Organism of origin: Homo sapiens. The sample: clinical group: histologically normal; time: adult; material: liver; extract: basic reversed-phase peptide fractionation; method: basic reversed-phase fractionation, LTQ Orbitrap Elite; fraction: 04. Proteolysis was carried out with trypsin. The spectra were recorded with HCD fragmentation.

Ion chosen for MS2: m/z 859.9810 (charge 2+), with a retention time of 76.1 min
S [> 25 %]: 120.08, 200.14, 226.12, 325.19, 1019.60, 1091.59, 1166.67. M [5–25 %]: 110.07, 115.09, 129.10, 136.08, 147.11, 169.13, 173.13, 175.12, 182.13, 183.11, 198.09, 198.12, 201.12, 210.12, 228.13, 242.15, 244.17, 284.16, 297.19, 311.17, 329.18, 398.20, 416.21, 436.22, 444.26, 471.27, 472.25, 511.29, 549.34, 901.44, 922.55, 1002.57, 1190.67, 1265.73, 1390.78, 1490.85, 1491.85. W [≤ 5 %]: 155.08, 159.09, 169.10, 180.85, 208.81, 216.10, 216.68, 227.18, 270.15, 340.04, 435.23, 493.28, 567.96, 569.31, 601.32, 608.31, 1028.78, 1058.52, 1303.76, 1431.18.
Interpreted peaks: y1 (175.12); y4 (471.27); y8 (922.55); y9 (1019.60); y10 (1166.67); y11 (1265.73); b2 (228.13); b3 (325.19); y9-17 (1002.57); b2-18 (210.12); b4-18 (436.22); a2 (200.14); a3 (297.19); int. PQ-28 (198.12); int. PQ (226.12); int. LQ (242.15); int. PPLQI (549.34); immonium F (120.08)
First choice: QVPQ[Deamidated]VFPPLQIPQAR
Assignment confidence: uncertain
Other candidates: QVPQVFPPLQIPQAR isolated at M+1 - outside chance
Protein: Prospero homeobox protein 1 (PROX1, Q92786) | Protein's organism: Homo sapiens